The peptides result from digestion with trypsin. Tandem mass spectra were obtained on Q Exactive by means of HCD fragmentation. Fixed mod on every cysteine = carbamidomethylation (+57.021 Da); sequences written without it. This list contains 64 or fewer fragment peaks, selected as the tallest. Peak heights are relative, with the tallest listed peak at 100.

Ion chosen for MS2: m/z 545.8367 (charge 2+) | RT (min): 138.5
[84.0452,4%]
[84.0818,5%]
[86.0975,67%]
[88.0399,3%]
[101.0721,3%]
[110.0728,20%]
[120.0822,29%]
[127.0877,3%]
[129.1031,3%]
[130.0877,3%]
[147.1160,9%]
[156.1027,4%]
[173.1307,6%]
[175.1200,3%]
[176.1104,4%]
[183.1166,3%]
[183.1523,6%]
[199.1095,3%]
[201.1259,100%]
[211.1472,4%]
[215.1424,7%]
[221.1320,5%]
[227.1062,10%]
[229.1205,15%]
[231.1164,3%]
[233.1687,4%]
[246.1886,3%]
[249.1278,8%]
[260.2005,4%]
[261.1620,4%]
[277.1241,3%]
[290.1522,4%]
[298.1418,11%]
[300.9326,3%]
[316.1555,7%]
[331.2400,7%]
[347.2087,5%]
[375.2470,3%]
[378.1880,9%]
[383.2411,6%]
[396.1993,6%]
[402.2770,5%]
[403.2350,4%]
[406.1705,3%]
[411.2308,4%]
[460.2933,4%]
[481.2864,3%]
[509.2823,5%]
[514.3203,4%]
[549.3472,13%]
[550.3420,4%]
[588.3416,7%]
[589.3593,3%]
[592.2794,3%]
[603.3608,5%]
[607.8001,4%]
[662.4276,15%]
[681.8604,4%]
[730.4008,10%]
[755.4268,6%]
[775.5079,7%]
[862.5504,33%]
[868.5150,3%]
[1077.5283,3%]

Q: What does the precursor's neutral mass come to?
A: M = (m/z − 1.00728) × 2 = 1089.659 Da.

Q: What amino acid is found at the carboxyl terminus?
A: The residue is lysine (K).

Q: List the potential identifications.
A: DISLIFAALK, almost certain, 99%

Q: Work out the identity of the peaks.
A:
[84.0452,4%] none
[84.0818,5%] Imm-K-NH3
[86.0975,67%] Imm-L/I
[88.0399,3%] a1
[101.0721,3%] none
[110.0728,20%] none
[120.0822,29%] Imm-F
[127.0877,3%] none
[129.1031,3%] y1-H2O
[130.0877,3%] y1-NH3
[147.1160,9%] y1
[156.1027,4%] none
[173.1307,6%] none
[175.1200,3%] none
[176.1104,4%] none
[183.1166,3%] none
[183.1523,6%] none
[199.1095,3%] none
[201.1259,100%] a2
[211.1472,4%] none
[215.1424,7%] none
[221.1320,5%] none
[227.1062,10%] none
[229.1205,15%] b2
[231.1164,3%] none
[233.1687,4%] internal IF-CO
[246.1886,3%] none
[249.1278,8%] none
[260.2005,4%] y2
[261.1620,4%] internal IF
[277.1241,3%] none
[290.1522,4%] internal FAA
[298.1418,11%] b3-H2O
[300.9326,3%] none
[316.1555,7%] b3
[331.2400,7%] y3
[347.2087,5%] none
[375.2470,3%] none
[378.1880,9%] none
[383.2411,6%] none
[396.1993,6%] none
[402.2770,5%] y4
[403.2350,4%] none
[406.1705,3%] none
[411.2308,4%] b4-H2O
[460.2933,4%] none
[481.2864,3%] none
[509.2823,5%] none
[514.3203,4%] none
[549.3472,13%] y5
[550.3420,4%] none
[588.3416,7%] none
[589.3593,3%] none
[592.2794,3%] none
[603.3608,5%] none
[607.8001,4%] none
[662.4276,15%] y6
[681.8604,4%] none
[730.4008,10%] none
[755.4268,6%] none
[775.5079,7%] y7
[862.5504,33%] y8
[868.5150,3%] none
[1077.5283,3%] none

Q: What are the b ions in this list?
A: b2 and b3.

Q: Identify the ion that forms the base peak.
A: The peak at m/z 201.1259 is the ion a2, which here means the first 2 residues (DI), charge 1+, minus CO.

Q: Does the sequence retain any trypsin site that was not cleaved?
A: No site was missed.

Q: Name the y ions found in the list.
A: y1, y2, y3, y4, y5, y6, y7 and y8.